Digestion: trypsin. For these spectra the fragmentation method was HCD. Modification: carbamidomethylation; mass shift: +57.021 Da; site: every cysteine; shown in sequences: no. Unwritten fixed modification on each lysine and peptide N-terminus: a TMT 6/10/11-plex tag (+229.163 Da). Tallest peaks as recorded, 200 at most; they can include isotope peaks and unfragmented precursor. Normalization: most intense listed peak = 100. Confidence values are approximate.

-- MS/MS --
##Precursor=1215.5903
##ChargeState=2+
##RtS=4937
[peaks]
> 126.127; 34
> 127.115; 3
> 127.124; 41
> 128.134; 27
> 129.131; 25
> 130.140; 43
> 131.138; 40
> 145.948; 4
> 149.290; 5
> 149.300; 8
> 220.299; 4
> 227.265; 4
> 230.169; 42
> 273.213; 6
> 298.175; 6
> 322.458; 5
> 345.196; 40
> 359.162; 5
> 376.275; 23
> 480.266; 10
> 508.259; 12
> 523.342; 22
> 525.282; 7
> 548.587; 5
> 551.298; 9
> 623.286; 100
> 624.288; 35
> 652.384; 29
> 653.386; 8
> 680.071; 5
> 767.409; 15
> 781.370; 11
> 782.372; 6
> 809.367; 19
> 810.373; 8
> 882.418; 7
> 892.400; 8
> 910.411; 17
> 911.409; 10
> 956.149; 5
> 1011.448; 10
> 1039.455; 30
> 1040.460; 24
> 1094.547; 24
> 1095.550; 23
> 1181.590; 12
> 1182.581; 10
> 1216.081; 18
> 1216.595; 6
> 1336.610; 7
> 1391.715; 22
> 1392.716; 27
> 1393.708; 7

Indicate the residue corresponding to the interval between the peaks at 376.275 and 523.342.
Observed difference: 147.067. Matching residue: phenylalanine (F). Residue mass: 147.068.

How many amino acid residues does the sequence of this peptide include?
Peptide length = 16 residues.

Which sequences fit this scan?
DYDWTEPLSPTEDEFK - 99%

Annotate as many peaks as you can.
[(126.127, "reporter ion"), (127.124, "reporter ion"), (128.134, "reporter ion"), (129.131, "reporter ion"), (130.140, "reporter ion"), (131.138, "reporter ion"), (230.169, "cleaved tag"), (298.175, "PLS internal"), (345.196, "b1"), (376.275, "y1"), (480.266, "a2"), (508.259, "b2"), (523.342, "y2"), (623.286, "b3"), (624.288, "b3 isotope"), (652.384, "y3"), (653.386, "y3 isotope"), (767.409, "y4"), (781.370, "a4"), (782.372, "a4 isotope"), (809.367, "b4"), (810.373, "b4 isotope"), (882.418, "a5"), (892.400, "b5-H2O"), (910.411, "b5"), (911.409, "b5 isotope"), (1039.455, "b6"), (1040.460, "b6 isotope"), (1094.547, "y7"), (1095.550, "y7 isotope"), (1181.590, "y8"), (1336.610, "b9"), (1391.715, "y10"), (1392.716, "y10 isotope"), (1393.708, "y10 2nd isotope")]